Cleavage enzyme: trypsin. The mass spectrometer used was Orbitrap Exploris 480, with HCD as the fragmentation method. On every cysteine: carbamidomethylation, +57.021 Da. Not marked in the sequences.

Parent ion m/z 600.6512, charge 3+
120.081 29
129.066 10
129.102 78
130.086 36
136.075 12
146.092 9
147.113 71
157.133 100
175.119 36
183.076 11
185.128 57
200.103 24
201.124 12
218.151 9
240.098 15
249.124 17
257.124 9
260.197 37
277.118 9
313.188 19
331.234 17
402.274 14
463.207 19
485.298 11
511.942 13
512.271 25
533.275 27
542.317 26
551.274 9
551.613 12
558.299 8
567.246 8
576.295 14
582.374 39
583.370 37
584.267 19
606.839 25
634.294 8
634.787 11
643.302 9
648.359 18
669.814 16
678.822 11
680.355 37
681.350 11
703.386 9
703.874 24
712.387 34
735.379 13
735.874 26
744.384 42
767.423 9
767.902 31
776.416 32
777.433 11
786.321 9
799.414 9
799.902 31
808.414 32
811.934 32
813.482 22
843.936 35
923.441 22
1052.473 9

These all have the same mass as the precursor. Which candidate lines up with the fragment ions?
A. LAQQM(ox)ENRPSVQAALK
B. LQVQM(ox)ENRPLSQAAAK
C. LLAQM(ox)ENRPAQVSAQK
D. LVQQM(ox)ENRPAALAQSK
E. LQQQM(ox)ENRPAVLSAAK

Selected: A, LAQQM(ox)ENRPSVQAALK. Ion types: b and y; matched: 14 for A, 3 for B, 2 for C, 2 for D and 3 for E.

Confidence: 99%
Fragment matches: 129.102 = y1-H2O, 130.086 = y1-NH3, 147.113 = y1, 157.133 = a2, 185.128 = b2, 200.103 = int AQ, 257.124 = int QQ, 260.197 = y2, 313.188 = b3, 331.234 = y3, 402.274 = y4, 485.298 = y9²⁺, 542.317 = y10²⁺, 606.839 = y11²⁺, 648.359 = y12-CH4SO²⁺, 680.355 = y12²⁺, 712.387 = y13-CH4SO²⁺, 735.379 = y13-H2O²⁺, 735.874 = y13-NH3²⁺, 744.384 = y13²⁺, 776.416 = y14-CH4SO²⁺, 799.414 = y14-H2O²⁺, 799.902 = y14-NH3²⁺, 808.414 = y14²⁺, 811.934 = y15-CH4SO²⁺, 813.482 = y8, 843.936 = y15²⁺